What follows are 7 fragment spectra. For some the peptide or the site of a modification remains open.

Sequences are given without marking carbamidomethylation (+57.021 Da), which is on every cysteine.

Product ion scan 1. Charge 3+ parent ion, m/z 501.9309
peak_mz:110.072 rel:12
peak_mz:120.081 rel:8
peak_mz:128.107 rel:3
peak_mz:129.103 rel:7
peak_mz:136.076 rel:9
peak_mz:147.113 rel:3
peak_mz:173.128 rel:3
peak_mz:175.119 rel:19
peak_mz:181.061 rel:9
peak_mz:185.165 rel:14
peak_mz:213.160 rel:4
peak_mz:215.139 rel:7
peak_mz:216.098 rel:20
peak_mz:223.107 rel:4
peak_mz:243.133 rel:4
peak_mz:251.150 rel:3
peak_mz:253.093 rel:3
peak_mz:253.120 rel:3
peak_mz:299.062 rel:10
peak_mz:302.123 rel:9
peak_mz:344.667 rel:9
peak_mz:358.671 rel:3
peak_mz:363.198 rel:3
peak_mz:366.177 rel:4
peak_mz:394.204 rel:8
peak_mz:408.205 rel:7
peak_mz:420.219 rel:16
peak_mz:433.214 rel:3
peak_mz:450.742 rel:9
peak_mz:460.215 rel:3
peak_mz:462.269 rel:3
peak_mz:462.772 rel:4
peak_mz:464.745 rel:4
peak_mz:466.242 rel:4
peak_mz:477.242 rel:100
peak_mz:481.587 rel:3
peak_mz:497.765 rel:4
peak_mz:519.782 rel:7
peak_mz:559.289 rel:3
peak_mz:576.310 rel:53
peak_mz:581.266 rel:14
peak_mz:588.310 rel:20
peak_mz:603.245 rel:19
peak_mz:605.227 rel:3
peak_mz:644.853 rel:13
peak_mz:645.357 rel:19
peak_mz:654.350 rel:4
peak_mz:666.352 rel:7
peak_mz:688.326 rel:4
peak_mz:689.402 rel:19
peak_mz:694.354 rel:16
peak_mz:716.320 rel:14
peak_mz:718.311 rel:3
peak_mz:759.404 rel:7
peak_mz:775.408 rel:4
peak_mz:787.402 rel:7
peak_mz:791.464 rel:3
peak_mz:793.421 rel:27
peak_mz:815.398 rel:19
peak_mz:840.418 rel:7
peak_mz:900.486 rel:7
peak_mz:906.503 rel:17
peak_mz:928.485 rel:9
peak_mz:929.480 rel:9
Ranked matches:
- [Carbamyl]-SDIDEIVLVGGSTR, probability 0.90
Formula: C62H106N18O25 | Theoretical neutral mass: 1502.7577 Da
Labelled peaks: y5 477.24; y6 576.31; y7 689.40; y1 175.12; y4 420.22; b6 716.32; y5-NH3 460.22; y6-NH3 559.29; y3 363.20

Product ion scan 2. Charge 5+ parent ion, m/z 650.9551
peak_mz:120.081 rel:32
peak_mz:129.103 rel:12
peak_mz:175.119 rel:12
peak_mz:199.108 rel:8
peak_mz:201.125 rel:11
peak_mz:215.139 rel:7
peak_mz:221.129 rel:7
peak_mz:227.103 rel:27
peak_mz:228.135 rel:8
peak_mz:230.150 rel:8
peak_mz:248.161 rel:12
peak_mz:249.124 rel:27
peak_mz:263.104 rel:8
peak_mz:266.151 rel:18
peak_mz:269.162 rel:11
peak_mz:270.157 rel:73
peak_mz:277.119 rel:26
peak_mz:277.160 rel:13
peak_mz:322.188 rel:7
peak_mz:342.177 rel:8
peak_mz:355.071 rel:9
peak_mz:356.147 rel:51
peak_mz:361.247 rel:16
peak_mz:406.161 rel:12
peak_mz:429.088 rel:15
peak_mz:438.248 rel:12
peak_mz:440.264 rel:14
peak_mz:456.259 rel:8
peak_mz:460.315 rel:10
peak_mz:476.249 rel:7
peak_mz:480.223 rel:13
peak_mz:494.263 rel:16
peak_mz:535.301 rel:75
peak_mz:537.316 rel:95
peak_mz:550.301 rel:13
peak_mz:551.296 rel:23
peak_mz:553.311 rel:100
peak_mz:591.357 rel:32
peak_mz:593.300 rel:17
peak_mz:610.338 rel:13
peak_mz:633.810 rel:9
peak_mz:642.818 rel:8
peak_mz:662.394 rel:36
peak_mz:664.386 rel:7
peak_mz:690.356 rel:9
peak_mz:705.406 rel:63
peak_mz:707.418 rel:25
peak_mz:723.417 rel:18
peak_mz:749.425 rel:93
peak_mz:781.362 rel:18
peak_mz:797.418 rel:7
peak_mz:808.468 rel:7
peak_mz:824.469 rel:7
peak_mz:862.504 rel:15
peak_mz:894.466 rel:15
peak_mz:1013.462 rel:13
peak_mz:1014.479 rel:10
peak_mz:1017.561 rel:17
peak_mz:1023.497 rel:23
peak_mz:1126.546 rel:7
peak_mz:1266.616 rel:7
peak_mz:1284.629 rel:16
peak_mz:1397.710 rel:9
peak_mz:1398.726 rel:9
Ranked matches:
- KTKPYIQVDIGGGQTKTFAPEEISAMVLTK, probability 0.90
Formula: C146H240N36O45S | Theoretical neutral mass: 3249.7319 Da
Labelled peaks: y7 749.43; PEE internal 356.15; y6 662.39; y5 591.36; Imm-F 120.08; b19++ 1017.56; y3 361.25; y8 862.50; y1-H2O 129.10; y2 248.16; y4 460.32; y26++ 1398.73; b2 230.15; IGG internal 228.14

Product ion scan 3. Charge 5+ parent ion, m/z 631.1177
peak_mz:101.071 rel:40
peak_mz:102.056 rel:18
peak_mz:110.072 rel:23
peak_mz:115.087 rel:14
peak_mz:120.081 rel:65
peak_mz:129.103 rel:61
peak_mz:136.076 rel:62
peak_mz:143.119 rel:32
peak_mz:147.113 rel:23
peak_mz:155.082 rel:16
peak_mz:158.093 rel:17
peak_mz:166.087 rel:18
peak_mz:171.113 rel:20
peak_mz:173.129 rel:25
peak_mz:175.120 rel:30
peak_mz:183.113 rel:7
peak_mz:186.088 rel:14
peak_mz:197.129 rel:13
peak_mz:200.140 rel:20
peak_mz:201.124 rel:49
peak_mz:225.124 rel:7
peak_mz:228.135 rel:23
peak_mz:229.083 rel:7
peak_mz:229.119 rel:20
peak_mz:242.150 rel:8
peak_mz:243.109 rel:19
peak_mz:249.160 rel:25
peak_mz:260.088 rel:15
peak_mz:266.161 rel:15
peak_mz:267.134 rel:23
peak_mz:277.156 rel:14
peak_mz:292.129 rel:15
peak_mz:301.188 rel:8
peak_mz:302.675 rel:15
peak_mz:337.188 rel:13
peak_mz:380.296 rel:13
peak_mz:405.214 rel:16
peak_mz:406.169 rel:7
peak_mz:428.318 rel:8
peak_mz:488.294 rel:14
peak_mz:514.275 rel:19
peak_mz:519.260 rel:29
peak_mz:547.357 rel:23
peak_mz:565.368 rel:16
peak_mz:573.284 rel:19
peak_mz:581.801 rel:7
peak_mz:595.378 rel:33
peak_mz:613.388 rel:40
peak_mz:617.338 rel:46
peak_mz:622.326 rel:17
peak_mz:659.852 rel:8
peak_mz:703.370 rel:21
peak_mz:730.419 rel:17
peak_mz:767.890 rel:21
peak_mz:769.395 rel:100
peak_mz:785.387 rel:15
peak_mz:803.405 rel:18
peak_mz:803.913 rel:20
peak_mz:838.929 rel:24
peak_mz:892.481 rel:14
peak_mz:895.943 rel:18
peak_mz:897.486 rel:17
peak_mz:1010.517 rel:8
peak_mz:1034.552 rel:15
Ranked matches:
- IYQNIQDGSLDLNAAESGVQHKPSAPQGGR at M+1, probability 0.90
Formula: C133H212N42O47 | Theoretical neutral mass: 3149.5490 Da
Labelled peaks: y8 769.40; Imm-Y 136.08; Imm-Q 101.07; y1 175.12; b4 519.26; a2 249.16; y17++ 838.93; Imm-H 110.07; y14++ 703.37; y15++ 767.89; y16++ 13C 803.91; QGG internal 243.11; y5 514.28; y16++ 803.41; y18++ 895.94; Imm-E 102.06; y1-NH3 158.09; y9 897.49; b3 405.21; y10 1034.55; DGS internal 260.09; b2 277.16; y13++ 659.85; y11++ 581.80

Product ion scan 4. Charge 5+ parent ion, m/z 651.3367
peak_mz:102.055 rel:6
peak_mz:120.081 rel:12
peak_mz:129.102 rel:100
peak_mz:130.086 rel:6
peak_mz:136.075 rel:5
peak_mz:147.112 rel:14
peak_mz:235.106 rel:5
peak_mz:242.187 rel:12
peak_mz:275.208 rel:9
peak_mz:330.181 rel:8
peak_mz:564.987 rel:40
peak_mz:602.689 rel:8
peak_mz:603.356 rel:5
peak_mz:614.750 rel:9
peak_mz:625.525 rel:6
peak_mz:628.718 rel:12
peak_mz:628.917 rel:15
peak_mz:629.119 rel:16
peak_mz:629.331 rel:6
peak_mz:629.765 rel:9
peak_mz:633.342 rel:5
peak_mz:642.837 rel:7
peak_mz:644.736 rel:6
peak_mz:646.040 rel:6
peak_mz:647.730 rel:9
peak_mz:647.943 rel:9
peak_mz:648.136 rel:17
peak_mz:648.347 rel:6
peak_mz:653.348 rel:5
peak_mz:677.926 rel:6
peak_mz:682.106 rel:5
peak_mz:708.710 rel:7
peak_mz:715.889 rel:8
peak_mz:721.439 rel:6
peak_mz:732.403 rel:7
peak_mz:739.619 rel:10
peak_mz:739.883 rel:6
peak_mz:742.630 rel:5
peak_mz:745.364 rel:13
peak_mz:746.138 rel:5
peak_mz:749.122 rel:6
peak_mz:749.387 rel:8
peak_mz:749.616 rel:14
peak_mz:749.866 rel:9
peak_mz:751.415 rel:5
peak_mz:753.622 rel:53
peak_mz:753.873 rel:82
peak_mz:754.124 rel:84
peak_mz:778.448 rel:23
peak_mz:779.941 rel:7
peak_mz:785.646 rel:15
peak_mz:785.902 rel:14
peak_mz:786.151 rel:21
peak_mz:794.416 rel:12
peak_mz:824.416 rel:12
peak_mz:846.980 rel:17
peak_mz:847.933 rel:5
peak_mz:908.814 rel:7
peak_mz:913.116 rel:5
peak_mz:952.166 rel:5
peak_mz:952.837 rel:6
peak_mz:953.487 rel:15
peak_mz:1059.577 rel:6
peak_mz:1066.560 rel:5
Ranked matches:
- LKGTEDEVEKYSESVKEAQEKLEQAEKK, probability 0.90
Formula: C139H230N36O53 | Theoretical neutral mass: 3251.6409 Da
Labelled peaks: y1-H2O 129.10; y27^5 13C2 629.12; y27^5 13C 628.92; y1 147.11; y27^5 628.72; b2 242.19; y20+++ 794.42; p-H2O^5 647.73; y2 275.21; p-NH3^5 647.94; y12++ 715.89; y11-NH3++ 642.84; y23+++ 908.81; y18+++ 708.71; y6 732.40; y13++ 779.94; Imm-E 102.06; y1-NH3 130.09; y19+++ 751.42; y5 603.36; Imm-Y 136.08

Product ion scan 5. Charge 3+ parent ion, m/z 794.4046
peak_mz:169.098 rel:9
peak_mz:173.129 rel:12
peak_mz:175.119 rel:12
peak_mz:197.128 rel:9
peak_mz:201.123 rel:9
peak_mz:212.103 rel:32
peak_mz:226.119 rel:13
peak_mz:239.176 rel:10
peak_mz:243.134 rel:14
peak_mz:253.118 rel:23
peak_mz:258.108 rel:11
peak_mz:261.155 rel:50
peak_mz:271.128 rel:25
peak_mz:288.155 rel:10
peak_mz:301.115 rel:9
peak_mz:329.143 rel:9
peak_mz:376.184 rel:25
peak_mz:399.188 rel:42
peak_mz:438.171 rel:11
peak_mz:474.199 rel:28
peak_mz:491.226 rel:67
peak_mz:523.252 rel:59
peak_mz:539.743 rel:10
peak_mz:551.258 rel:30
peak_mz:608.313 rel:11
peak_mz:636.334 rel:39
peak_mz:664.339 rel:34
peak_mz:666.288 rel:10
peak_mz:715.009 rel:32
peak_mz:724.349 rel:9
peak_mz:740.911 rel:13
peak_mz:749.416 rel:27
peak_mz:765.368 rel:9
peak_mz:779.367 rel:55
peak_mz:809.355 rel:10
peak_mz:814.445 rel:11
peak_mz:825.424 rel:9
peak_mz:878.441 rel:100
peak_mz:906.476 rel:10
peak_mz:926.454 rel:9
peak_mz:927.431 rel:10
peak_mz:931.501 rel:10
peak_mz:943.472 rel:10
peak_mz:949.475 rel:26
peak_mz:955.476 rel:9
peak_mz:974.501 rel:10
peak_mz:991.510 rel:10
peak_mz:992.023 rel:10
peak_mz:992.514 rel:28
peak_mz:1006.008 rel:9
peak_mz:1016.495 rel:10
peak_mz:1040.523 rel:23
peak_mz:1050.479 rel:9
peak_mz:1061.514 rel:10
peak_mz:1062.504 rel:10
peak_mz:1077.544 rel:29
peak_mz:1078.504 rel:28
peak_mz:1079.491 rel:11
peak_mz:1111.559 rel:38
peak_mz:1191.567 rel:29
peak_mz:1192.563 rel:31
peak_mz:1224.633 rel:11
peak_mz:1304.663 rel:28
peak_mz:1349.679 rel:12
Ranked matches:
- [Acetyl]-IDQLEGDHQLIQEALIFDNK, probability 0.99
Formula: C105H165N27O36 | Theoretical neutral mass: 2380.1911 Da
Labelled peaks: y4 523.25; y2 261.16; b3 399.19; y5 636.33; b10 13C 1192.56; b10 1191.57; y9 1077.54; b11 1304.66; y6 749.42; y3 376.18; b2 271.13; b2-H2O 253.12; a2 243.13; GDHQ internal 438.17; y8-H2O 931.50; b9++ 539.74; y17++ 992.02; y16-H2O++ 926.45; QEA internal 329.14

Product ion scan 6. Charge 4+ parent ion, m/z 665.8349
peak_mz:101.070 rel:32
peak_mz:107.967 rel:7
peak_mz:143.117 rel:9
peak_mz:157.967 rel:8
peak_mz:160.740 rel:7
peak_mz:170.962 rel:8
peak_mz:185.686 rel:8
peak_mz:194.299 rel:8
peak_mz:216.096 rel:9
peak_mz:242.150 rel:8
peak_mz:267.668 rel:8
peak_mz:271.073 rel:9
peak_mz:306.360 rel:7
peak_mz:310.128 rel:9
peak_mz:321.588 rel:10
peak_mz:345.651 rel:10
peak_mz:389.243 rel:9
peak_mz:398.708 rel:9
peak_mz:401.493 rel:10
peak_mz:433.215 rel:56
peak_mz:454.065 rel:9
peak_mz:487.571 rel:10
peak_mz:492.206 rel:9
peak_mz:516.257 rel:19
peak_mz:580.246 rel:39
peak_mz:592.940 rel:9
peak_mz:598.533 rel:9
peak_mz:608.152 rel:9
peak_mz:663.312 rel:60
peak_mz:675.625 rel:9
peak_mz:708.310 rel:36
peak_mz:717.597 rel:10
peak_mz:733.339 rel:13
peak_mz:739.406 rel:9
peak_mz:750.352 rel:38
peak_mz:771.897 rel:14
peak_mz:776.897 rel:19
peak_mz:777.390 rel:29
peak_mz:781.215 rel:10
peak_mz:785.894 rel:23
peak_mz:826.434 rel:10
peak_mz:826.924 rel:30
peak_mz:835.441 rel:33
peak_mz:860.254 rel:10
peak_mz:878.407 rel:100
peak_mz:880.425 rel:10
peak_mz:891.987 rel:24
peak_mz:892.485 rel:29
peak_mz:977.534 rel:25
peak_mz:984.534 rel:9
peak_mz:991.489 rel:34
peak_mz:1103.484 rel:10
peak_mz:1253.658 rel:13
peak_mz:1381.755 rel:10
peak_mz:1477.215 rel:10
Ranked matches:
- REFTESQLQEGKHVIGLQM[Oxidation]GSNR, probability 0.90
Formula: C111H182N36O38S | Theoretical neutral mass: 2659.3136 Da
Labelled peaks: b7 878.41; b5 663.31; b3 433.22; y5 580.25; b6 750.35; y6 708.31; b8 991.49; y15++ 835.44; Imm-Q 101.07; y15-NH3++ 826.92; b13++ 785.89; b4-H2O 516.26; y6-H2O++ 345.65; y15-H2O++ 826.43; QL internal 242.15

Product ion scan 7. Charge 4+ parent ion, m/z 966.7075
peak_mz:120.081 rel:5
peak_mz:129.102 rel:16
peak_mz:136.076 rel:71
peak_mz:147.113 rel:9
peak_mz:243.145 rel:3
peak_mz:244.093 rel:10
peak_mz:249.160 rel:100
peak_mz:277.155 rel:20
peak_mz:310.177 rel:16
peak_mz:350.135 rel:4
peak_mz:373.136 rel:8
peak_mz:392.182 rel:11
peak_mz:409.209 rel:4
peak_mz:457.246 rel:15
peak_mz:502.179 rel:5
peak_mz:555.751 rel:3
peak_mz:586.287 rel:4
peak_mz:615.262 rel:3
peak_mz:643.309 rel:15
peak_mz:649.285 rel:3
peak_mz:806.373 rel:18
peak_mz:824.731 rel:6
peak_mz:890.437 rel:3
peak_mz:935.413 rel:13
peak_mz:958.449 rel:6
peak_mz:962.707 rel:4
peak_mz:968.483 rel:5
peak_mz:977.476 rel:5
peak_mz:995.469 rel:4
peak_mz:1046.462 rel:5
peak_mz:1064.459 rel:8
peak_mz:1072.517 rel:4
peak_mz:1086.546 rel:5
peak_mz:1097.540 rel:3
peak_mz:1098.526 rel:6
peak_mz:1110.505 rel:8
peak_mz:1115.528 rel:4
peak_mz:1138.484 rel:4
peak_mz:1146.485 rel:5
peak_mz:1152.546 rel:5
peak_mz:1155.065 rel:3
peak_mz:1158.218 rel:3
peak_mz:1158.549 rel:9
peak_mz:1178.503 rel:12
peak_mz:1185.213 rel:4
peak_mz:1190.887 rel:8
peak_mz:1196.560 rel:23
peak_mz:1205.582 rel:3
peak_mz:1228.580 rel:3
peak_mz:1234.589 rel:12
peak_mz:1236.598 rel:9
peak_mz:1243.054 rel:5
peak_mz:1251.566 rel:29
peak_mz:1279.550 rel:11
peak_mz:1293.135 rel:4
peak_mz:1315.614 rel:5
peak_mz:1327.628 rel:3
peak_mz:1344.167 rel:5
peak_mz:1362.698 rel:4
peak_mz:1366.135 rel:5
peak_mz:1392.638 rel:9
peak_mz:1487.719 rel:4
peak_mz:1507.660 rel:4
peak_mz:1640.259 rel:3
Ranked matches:
- YIDQEELNKTKPIWTRN[Deamidated]PDDITQEEYGEFYK, probability 0.55
- YIDQEELNKTKPIWTRNPDDITQ[Deamidated]EEYGEFYK, probability 0.30
Labelled peaks (top candidate): a2 249.16; Imm-Y 136.08; y20++ 1251.57; y29+++ 1196.56; b2 277.16; y6 806.37; y1-H2O 129.10; y2 310.18; y5 643.31; y3 457.25; y7 935.41; b10 1234.59; b3 392.18; DQ internal 244.09; y1 147.11; y28+++ 13C 1158.55; DQE internal 373.14; y8 1064.46; y22++ 1366.14; Imm-F 120.08; y21++ 1315.61; DQEE internal 502.18; y20-NH3++ 1243.05; y18++ 1146.49; y8-H2O 1046.46; b11 1362.70; y4 586.29; y26+++ 1072.52; y27+++ 1115.53; EYG internal 350.14; y28+++ 1158.22; NK internal 243.15; b5 649.29

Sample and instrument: Derived from Homo sapiens. Proteolysis: trypsin. Dissociation method: HCD.